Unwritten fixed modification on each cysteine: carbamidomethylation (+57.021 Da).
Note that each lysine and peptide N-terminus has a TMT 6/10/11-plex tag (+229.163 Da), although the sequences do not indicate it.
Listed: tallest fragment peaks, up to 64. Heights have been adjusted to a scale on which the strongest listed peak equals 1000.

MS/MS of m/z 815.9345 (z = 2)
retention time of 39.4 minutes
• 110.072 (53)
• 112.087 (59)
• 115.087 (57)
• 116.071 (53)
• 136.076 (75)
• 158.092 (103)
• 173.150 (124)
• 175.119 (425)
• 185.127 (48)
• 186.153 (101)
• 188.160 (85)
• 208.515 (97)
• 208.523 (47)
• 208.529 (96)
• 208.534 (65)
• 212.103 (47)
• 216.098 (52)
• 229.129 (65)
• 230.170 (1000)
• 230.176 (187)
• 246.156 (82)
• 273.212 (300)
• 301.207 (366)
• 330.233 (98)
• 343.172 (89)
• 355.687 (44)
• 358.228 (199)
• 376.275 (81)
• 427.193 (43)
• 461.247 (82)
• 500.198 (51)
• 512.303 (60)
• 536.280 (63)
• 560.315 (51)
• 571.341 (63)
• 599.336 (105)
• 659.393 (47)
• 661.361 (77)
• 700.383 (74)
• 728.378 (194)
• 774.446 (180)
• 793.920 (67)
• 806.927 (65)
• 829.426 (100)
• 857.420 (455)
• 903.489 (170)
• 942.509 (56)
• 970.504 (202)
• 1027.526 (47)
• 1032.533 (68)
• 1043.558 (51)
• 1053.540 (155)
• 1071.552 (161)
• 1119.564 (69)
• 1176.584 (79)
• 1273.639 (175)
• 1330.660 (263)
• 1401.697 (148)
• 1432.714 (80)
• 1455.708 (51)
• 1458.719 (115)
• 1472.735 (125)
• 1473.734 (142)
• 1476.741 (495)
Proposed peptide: AGPGSEELTVTNAR [99%]
Error: +1.2 ppm; Bond coverage: 12 of 13; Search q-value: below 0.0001; From protein: Kinesin-like protein KIFC1 (KIFC1, Q9BW19); Protein positions: 490-503; Taxon: Homo sapiens
Annotated peaks:
175.119,y1+
246.156,y2+
461.247,y4+
560.315,y5+
661.361,y6+
774.446,y7+
903.489,y8+
1032.533,y9+
1119.564,y10+
1176.584,y11+
1273.639,y12+
1330.660,y13+
301.207,b1+
358.228,b2+
512.303,b4+
599.336,b5+
728.378,b6+
857.420,b7+
970.504,b8+
1071.552,b9+
158.092,y1-NH3+
229.129,y2-NH3+
343.172,y3-NH3+
1053.540,b9-H2O+
273.212,a1+
330.233,a2+
571.341,a5+
700.383,a6+
829.426,a7+
942.509,a8+
1043.558,a9+
806.927,precursor-H2O++
212.103,internal-GPG
216.098,internal-TN
500.198,internal-PGSEE
112.087,imm. R-NH3
230.170,tag ion

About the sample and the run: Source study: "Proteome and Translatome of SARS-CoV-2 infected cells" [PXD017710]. Species: Homo sapiens. Recorded for this sample: run type: fraction series; material: cells; fraction: 2. Proteolysis was carried out with trypsin. Mass spectrometer Q Exactive HF, fragmentation HCD.